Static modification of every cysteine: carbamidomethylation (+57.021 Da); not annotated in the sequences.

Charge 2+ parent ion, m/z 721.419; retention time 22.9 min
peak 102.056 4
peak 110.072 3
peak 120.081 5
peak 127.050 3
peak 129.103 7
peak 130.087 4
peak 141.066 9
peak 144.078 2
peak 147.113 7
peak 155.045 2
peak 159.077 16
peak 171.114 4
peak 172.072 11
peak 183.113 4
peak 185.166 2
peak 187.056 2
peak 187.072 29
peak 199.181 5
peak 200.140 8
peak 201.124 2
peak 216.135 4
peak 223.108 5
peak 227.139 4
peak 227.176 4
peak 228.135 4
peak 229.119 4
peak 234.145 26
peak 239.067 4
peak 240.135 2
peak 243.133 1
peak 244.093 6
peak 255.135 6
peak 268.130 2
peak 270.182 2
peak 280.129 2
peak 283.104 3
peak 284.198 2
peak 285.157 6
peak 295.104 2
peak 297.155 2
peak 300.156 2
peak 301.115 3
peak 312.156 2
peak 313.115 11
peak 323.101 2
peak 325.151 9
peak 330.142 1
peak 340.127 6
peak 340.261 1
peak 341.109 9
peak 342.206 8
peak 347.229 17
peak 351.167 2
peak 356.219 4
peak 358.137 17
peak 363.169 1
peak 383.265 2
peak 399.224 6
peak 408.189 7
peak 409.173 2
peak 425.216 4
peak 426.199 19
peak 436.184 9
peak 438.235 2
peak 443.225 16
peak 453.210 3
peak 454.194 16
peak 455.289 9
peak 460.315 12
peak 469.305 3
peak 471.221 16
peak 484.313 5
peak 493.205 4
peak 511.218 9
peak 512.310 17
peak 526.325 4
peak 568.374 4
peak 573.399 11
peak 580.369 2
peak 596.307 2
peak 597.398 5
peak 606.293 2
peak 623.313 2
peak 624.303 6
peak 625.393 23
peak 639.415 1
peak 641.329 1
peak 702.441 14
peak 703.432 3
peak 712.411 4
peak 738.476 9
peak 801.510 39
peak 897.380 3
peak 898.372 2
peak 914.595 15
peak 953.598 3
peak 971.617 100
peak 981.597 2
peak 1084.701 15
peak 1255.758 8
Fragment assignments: 102.056: imm(E); 129.103: y1-H2O; 130.087: y1-NH3; 144.078: internal-GN-CO; 147.113: y1; 159.077: a2; 171.114: internal-IG; 172.072: internal-GN; 183.113: internal-IS-H2O; 187.072: b2; 199.181: internal-LL-CO; 200.140: internal-NI-CO; 201.124: internal-IS; 216.135: y2-H2O; 227.176: internal-LL; 228.135: internal-NI; 229.119: internal-VE; 234.145: y2; 243.133: internal-EL; 244.093: b3; 270.182: internal-GIV; 283.104: internal-EGN-H2O; 284.198: internal-IGI; 285.157: internal-GNI; 301.115: internal-EGN; 330.142: a4; 340.127: b4-H2O; 340.261: internal-LLI; 341.109: b4-NH3; 347.229: y3; 356.219: internal-ELL; 358.137: b4; 383.265: internal-IGIV; 399.224: internal-GIVE; 443.225: a5; 453.210: b5-H2O; 454.194: b5-NH3; 455.289: internal-IVEL; 460.315: y4; 469.305: internal-ELLI; 471.221: b5; 511.218: b6-NH3; 573.399: y5; 623.313: b7-H2O; 624.303: b7-NH3; 641.329: b7; 702.441: y6; 712.411: precursor-H2O^2+; 801.510: y7; 914.595: y8; 953.598: y9-H2O; 971.617: y9; 1084.701: y10; 1255.758: y12
Sequences that fit:
1. GEGNIGIVELLISK - 0.99
PTMs: none; Elemental formula: C64H112N16O21; Share of listed intensity explained: 71%; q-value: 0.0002; Protein's organism: Plasmodium falciparum; Measured neutral mass: 1440.823 Da; Stretches of unproven order: G1-E2

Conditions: The sample comes from Plasmodium falciparum 3D7. Saponin-released gametocytes lysed in Triton buffer; histones acid-extracted (0.25 M HCl), TCA-precipitated, separated by SDS-PAGE, three gel slices digested with trypsin, chymotrypsin or elastase; NanoAcquity nanoLC coupled to Q Exactive Plus Orbitrap MS/MS. Enzymatic digestion was performed using trypsin. Run on Q Exactive Plus.